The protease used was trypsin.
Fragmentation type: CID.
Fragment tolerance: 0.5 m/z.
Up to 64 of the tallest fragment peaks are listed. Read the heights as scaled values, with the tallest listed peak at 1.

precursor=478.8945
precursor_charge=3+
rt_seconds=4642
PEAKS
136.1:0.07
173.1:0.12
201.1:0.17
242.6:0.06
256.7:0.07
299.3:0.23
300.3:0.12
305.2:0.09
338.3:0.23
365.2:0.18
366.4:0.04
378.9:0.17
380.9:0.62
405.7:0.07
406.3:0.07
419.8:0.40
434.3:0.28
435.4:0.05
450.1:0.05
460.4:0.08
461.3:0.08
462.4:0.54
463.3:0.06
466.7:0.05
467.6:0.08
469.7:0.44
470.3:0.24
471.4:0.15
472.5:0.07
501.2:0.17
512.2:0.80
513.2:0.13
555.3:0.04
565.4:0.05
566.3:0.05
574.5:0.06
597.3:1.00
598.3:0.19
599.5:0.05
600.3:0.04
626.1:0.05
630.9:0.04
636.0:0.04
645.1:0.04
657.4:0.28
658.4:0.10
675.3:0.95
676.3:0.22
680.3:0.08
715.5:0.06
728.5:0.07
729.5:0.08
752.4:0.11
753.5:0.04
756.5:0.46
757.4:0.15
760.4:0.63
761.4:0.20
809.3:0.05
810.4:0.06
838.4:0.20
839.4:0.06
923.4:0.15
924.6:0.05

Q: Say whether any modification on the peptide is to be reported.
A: Negative.

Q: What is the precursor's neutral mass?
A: 1433.662 Da, which is the difference m/z − 1.00728 multiplied by 3.

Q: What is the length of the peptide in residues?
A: It contains 11 residues.

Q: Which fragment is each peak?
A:
305.2 → y3 +SAK
434.3 → y4 +E
597.3 → y5 +Y
299.3 → y5^2
760.4 → y6 +Y
380.9 → y6^2
923.4 → y7 +Y
462.4 → y7^2
365.2 → b3 +HNI
512.2 → b4 +F
256.7 → b4^2
675.3 → b5 +Y
338.3 → b5^2
838.4 → b6 +Y
419.8 → b6^2
501.2 → b7^2 +Y
201.1 → y2-NH3
136.1 → imm. Y
435.4 → y4+i
513.2 → b4+i
598.3 → y5+i
676.3 → b5+i
761.4 → y6+i
839.4 → b6+i
924.6 → y7+i

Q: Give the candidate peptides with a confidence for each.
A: HNIFYYYESAK - high

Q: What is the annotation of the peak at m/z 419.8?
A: The peak at m/z 419.8 belongs to b6^2, i.e. the first 6 residues (HNIFYY), charge 2+.